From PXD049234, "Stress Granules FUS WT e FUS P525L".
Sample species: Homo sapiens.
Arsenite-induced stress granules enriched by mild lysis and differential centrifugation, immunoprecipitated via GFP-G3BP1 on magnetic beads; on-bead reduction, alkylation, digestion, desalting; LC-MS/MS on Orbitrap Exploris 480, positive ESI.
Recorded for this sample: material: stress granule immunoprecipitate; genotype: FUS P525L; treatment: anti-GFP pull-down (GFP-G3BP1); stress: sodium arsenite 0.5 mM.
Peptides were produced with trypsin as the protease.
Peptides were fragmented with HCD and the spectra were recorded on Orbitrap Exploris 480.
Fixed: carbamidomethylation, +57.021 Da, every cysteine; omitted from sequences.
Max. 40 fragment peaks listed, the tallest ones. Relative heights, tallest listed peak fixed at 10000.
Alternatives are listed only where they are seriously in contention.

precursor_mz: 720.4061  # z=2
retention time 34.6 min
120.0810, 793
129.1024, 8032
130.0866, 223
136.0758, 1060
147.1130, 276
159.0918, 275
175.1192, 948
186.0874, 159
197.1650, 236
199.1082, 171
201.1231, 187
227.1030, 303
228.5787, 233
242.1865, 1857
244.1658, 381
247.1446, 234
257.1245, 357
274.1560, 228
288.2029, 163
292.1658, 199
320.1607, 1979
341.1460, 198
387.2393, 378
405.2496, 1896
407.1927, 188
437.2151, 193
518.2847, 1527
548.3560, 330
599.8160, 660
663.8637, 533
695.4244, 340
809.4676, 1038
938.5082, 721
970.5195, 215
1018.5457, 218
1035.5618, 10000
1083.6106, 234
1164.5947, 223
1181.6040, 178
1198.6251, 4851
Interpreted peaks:
175.12  y1
288.20  y2
548.36  y4
695.42  y5
809.47  y6
938.51  y7
1035.56  y8
518.28  y8^2
1198.63  y9
599.82  y9^2
663.86  y10^2
242.19  b2
405.25  b3
1181.60  y9-NH3
387.24  b3-H2O
199.11  internal-PE-CO
227.10  internal-PE
292.17  internal-KY
341.15  internal-PEN
120.08  immonium F
136.08  immonium Y
Likeliest peptide: IKYPENFFLLR - 99%
Modifications: none | Molecular formula: C71H106N16O16 | Theoretical neutral mass: 1438.7973 Da | Precursor error: +0.3 ppm | Matched intensity: 67% | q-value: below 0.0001 | Measured neutral mass: 1438.798 Da | Order taken from the database: F8-L9